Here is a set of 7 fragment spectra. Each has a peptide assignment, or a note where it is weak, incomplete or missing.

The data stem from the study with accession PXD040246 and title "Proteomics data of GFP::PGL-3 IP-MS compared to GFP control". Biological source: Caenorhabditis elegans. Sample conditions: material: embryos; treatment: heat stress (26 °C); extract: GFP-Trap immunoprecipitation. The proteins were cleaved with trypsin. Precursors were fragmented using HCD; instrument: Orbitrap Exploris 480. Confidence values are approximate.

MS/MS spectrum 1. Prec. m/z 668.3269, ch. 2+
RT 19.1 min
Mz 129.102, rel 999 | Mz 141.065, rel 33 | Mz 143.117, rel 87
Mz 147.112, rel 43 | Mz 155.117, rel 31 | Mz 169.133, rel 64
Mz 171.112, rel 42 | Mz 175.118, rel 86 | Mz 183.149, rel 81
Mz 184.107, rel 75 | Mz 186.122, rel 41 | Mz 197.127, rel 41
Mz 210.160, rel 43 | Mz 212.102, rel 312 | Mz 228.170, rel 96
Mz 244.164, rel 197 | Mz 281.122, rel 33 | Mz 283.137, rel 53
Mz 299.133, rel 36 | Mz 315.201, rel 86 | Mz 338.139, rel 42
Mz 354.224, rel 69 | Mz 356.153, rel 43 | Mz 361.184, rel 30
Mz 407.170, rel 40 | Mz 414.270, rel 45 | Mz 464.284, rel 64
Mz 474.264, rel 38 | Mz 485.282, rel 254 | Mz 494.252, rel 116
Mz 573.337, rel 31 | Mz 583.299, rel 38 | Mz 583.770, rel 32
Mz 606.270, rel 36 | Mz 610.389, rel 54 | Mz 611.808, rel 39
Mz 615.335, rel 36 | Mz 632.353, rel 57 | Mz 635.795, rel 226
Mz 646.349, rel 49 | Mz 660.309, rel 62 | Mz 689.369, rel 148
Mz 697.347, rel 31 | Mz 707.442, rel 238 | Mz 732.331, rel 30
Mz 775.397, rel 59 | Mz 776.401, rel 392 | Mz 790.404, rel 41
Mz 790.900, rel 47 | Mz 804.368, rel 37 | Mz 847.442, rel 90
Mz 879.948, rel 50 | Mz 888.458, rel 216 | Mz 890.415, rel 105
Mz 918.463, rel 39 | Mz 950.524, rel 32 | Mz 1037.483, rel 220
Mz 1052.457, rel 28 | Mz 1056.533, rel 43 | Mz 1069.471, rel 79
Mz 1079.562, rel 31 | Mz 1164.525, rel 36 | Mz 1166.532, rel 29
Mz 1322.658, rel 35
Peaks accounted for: 143.117 = a2+ | 175.118 = y1+ | 171.112 = b2+ | 474.264 = y4+ | 1164.525 = y10+ | 573.337 = y5+ | 361.184 = y3+
Leading candidate: AVSENNM(+15.99)VLADR isolated at M+1, probability 35%
Precursor neutral mass: 1334.639 Da (M+1 peak)

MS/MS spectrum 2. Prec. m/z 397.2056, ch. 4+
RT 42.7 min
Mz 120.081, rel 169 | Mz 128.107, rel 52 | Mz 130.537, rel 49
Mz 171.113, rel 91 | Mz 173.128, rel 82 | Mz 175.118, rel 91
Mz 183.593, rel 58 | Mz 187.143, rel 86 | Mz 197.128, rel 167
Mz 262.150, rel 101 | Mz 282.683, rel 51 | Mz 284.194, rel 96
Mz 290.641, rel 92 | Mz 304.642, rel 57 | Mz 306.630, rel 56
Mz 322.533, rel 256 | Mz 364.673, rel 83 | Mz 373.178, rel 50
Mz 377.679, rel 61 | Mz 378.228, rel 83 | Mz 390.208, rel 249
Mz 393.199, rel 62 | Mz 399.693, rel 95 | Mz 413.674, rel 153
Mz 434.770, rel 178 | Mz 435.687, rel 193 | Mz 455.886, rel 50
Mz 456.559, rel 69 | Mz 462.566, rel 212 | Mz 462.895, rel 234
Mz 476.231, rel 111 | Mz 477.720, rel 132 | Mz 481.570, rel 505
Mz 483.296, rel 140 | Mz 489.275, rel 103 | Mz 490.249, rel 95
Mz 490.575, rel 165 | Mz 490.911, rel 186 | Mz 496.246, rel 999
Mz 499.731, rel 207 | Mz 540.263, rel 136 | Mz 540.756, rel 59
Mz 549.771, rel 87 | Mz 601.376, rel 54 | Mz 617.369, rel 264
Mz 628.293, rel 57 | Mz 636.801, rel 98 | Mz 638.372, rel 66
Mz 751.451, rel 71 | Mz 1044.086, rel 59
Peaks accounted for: 496.246 = y12+++ | 617.369 = y5+ | 390.208 = y3+ | 462.566 = y11+++ | 120.081 = immonium F | 540.263 = b9-H2O++ | 489.275 = y4+ | 262.150 = y2+ | 636.801 = y10++ | 175.118 = y1+ | 173.128 = a2+ | 540.756 = b9-NH3++ | 628.293 = y10-NH3++ | 373.178 = y3-NH3+
Leading candidate: VTIQQFVDKVQSR plus a calcium ion in place of two protons (+37.947 Da), site not determined, probability 90%
Precursor neutral mass: 1584.793 Da

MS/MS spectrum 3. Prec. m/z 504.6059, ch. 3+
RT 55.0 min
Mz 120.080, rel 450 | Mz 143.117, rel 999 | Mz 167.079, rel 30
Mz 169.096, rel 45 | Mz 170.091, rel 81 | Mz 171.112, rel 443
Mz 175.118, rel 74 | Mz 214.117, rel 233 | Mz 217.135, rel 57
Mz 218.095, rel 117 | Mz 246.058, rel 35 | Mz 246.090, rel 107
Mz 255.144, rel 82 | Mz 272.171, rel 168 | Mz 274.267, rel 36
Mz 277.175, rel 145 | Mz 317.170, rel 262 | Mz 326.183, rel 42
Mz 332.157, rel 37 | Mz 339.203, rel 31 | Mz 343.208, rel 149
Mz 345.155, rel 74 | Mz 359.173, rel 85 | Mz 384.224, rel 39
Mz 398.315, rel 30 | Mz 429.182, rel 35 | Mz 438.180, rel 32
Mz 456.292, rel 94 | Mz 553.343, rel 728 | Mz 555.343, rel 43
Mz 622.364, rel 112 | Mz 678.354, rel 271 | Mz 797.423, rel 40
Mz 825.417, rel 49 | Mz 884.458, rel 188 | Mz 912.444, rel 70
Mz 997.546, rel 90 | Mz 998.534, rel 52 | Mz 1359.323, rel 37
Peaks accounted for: 143.117 = a2+ | 553.343 = y5+ | 120.080 = immonium F | 171.112 = b2+ | 317.170 = y6-NH3++ | 214.117 = internal-VN | 884.458 = y8+ | 272.171 = y2+ | 343.208 = y3+ | 277.175 = y5++ | 218.095 = internal-NM-CO | 246.090 = internal-NM | 456.292 = y4+ | 997.546 = y9+ | 359.173 = internal-NMI | 255.144 = y2-NH3+ | 175.118 = y1+ | 345.155 = internal-VNM | 169.096 = internal-AP | 326.183 = y3-NH3+ | 797.423 = y7+ | 384.224 = b4+
Leading candidate: AVVNMISFN(-17.03)PIAPR, probability 70%
Precursor neutral mass: 1510.796 Da

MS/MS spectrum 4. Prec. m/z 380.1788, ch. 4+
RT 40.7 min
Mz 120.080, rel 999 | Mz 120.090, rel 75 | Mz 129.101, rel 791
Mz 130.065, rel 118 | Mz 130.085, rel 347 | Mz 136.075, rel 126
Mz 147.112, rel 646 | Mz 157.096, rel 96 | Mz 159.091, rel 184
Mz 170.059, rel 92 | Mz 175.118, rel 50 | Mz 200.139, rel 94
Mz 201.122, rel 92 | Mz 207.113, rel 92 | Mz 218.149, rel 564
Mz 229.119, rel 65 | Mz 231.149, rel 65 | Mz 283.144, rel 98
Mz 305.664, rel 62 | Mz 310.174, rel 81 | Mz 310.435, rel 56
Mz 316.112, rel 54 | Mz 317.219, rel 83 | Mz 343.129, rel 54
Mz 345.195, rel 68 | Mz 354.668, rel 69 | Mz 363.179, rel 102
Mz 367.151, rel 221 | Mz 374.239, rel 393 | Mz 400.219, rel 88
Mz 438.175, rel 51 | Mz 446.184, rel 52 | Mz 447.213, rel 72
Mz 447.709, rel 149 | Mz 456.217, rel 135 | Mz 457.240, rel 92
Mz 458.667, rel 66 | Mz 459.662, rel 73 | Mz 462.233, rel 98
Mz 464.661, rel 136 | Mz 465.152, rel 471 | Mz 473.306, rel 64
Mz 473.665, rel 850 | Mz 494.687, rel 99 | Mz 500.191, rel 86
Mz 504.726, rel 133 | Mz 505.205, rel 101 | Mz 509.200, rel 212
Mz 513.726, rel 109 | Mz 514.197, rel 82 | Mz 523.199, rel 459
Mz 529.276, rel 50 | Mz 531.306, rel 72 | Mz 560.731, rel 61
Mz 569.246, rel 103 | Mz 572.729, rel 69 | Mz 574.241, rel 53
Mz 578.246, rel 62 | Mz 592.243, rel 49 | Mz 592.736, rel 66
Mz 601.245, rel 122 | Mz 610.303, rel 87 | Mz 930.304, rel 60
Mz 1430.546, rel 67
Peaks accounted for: 120.080 = immonium F | 473.665 = b7++ | 129.101 = y1-H2O+ | 147.112 = y1+ | 218.149 = y2+ | 465.152 = b7-NH3++ | 523.199 = b8++ | 374.239 = y4+ | 130.085 = y1-NH3+ | 159.091 = immonium W | 447.709 = y8-NH3++ | 464.661 = b7-H2O++ | 456.217 = y8++ | 504.726 = y9-H2O++ | 601.245 = b10++ | 513.726 = y9++ | 569.246 = y10-H2O++ | 363.179 = y7++ | 157.096 = internal-VG | 200.139 = y2-H2O+ | 201.122 = y2-NH3+ | 317.219 = y3+ | 514.197 = b8-H2O++ | 447.213 = y8-H2O++ | 572.729 = b9++ | 354.668 = y7-NH3++ | 345.195 = b3-H2O+ | 592.736 = b10-NH3++ | 473.306 = y5+ | 578.246 = y10++ | 592.243 = b10-H2O++
Leading candidate: KSFEDWDVVGVAK, carrying a calcium ion in place of two protons (+37.947 Da) at an undetermined site, probability 90%
Precursor neutral mass: 1516.686 Da

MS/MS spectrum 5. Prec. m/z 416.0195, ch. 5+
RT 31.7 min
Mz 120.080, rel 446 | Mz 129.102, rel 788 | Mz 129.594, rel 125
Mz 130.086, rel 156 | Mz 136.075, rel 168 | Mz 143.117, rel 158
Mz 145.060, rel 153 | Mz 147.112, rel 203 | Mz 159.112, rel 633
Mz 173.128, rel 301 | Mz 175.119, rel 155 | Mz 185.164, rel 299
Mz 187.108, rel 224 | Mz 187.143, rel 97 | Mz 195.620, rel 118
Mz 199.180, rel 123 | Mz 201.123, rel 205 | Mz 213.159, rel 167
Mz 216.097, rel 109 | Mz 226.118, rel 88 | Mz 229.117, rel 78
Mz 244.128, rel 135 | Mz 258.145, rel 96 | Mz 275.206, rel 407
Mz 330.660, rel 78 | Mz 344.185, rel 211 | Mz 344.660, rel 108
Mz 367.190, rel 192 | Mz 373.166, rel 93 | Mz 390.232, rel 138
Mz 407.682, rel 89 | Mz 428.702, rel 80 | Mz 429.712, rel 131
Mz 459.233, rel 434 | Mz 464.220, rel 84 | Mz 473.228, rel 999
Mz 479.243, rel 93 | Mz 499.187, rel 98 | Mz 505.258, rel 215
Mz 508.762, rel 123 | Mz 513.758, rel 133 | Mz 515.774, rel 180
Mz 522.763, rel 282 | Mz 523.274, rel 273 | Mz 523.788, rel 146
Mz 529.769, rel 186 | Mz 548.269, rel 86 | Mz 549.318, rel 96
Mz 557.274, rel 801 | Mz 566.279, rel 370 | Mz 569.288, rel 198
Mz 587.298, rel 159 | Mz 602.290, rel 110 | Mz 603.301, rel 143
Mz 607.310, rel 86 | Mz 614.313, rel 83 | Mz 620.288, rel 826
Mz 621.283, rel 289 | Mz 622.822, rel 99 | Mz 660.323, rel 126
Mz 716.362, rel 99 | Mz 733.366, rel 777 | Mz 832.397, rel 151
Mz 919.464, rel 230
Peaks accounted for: 473.228 = b9++ | 620.288 = y5+ | 129.102 = y1-H2O+ | 733.366 = y6+ | 275.206 = y2+ | 173.128 = a2+ | 185.164 = internal-LV-CO | 919.464 = y8+ | 187.108 = y3-NH3++ | 505.258 = y4+ | 201.123 = b2+ | 147.112 = y1+ | 569.288 = y15+++ | 367.190 = y6++ | 529.769 = b10++ | 213.159 = internal-LV | 130.086 = y1-NH3+ | 145.060 = internal-SG | 390.232 = y3+ | 244.128 = y4-H2O++ | 129.594 = y2-NH3++ | 195.620 = y3++ | 622.822 = b12++ | 258.145 = b3+ | 464.220 = b9-H2O++ | 229.117 = internal-ID
Leading candidate: LSGLGHAHD(+57.02)LVSVIDDDKK, probability 25%; alternatively LSGLGHAH(+57.02)DLVSVIDDDKK, probability 25%; alternatively LSGLGH(+57.02)AHDLVSVIDDDKK, probability 20%
The site of the modification is ambiguous.
Precursor neutral mass: 2075.061 Da

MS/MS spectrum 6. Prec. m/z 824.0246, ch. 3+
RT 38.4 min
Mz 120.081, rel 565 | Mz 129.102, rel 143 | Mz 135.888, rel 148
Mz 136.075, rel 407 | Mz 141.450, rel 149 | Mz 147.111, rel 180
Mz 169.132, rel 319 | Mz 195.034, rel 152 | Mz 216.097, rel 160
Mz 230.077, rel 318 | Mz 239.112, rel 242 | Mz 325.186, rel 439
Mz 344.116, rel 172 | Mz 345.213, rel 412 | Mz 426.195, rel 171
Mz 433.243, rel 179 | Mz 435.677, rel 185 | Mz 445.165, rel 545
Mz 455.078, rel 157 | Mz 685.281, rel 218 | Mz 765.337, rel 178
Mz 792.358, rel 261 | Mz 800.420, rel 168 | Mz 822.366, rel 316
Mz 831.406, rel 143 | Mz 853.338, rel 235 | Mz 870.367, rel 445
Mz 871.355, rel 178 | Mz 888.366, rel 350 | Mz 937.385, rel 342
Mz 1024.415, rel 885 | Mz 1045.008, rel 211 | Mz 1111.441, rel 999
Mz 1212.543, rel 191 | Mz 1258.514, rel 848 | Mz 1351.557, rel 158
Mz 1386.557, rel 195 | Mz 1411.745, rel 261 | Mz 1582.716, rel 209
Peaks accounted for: 1111.441 = y10+ | 1024.415 = y9+ | 1258.514 = y11+ | 120.081 = immonium F | 445.165 = b4+ | 870.367 = b9-H2O+ | 325.186 = internal-PVQ | 345.213 = y3+ | 888.366 = b9+ | 937.385 = y8+ | 230.077 = b2+ | 822.366 = y7+ | 685.281 = y12-NH3++ | 1582.716 = y14+ | 1386.557 = y12+ | 1212.543 = b12+ | 147.111 = y1+ | 871.355 = b9-NH3+ | 765.337 = y6+ | 344.116 = b3+ | 216.097 = internal-NT | 129.102 = y1-H2O+
Leading candidate: NDNTPSTASPVQFSSDGW(+31.99)DSPTK, probability 85%
Calculated monoisotopic mass: 2469.0568 Da; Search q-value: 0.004; Precursor neutral mass: 2469.052 Da

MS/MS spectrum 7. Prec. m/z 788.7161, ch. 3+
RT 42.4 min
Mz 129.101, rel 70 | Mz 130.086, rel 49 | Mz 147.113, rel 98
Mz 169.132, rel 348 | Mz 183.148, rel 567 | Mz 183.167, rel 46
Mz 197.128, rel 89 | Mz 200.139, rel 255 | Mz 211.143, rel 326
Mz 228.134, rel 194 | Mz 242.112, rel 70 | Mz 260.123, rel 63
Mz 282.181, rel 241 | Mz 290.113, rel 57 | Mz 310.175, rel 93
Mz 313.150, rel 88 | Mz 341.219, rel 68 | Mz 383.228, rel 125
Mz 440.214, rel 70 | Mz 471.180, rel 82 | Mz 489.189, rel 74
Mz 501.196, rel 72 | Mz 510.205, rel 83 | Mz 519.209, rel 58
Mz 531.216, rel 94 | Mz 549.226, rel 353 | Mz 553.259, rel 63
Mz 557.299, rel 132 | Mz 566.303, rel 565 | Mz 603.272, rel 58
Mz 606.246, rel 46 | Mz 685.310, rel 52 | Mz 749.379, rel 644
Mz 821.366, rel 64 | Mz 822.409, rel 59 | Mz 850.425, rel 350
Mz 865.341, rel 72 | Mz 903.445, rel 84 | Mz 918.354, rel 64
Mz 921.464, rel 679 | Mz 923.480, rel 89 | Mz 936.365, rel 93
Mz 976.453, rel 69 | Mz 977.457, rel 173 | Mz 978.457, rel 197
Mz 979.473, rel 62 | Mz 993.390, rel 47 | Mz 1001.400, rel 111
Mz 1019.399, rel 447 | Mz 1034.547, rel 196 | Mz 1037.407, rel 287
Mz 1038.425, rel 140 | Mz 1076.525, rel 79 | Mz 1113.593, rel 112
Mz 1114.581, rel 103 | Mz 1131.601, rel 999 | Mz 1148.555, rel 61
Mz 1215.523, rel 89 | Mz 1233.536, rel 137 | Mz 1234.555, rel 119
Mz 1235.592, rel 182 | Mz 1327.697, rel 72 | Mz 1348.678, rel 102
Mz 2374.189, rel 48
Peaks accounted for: 1131.601 = y10+ | 921.464 = y8+ | 749.379 = y6+ | 183.148 = internal-PL-CO | 566.303 = y10++ | 1019.399 = b11-H2O+ | 549.226 = b5+ | 850.425 = y7+ | 169.132 = internal-PV-CO | 211.143 = internal-PL | 1037.407 = b11+ | 282.181 = internal-PLA | 1034.547 = y9+ | 1233.536 = b13+ | 557.299 = y10-H2O++ | 383.228 = internal-PLAT | 1113.593 = y10-H2O+ | 1114.581 = y10-NH3+ | 147.113 = y1+ | 531.216 = b5-H2O+ | 310.175 = y2+ | 936.365 = b10+ | 1215.523 = b13-H2O+ | 197.128 = internal-PV | 313.150 = b4-H2O+ | 903.445 = y8-H2O+ | 440.214 = internal-PVNE | 129.101 = y1-H2O+ | 242.112 = b3-H2O+ | 918.354 = b10-H2O+ | 260.123 = b3+ | 553.259 = y4+ | 603.272 = internal-PVNEY | 290.113 = internal-AW(+31.99) | 130.086 = y1-NH3+ | 606.246 = b6+
Leading candidate: TGTAW(+31.99)GSGDATPVPLATPVNEYK, probability 90%
Calculated monoisotopic mass: 2363.1281 Da; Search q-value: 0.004; Precursor neutral mass: 2363.126 Da